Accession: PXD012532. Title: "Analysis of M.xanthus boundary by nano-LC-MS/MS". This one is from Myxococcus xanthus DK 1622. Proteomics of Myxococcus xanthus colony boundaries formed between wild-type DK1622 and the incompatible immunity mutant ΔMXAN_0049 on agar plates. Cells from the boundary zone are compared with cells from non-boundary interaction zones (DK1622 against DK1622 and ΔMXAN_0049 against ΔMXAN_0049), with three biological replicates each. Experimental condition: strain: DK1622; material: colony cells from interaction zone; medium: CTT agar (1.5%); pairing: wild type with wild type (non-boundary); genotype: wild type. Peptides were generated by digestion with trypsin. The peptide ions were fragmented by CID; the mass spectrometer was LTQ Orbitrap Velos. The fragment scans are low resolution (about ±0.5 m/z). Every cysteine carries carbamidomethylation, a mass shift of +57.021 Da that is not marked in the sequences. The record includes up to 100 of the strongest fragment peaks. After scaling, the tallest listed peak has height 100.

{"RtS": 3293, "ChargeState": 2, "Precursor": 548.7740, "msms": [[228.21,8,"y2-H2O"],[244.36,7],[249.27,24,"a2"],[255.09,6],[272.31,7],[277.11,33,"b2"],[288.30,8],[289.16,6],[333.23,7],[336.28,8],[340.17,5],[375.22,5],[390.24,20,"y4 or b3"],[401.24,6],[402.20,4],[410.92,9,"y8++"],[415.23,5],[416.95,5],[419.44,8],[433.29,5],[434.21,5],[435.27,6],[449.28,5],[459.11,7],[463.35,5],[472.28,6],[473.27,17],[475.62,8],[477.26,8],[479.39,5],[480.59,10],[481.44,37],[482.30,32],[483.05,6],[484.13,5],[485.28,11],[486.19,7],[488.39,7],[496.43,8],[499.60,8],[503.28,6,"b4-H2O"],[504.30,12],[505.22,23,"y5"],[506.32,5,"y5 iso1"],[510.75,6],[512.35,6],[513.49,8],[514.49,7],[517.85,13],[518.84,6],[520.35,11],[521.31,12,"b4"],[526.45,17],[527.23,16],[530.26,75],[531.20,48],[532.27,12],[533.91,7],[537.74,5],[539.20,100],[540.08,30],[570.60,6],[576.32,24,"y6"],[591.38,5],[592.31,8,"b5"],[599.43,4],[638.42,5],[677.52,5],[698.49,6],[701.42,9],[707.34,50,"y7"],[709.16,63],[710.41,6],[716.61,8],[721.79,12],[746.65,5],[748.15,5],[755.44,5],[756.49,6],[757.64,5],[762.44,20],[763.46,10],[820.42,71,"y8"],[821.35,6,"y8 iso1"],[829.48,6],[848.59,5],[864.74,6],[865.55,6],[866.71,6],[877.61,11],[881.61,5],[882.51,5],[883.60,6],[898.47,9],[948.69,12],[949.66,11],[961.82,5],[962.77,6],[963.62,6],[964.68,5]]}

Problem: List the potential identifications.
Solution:
  IYIMADSGAR (good, 95%)

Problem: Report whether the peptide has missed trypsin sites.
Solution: Zero.

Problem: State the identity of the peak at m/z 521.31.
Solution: The signal at m/z 521.31 corresponds to b4, namely the first 4 residues (IYIM), charge 1+.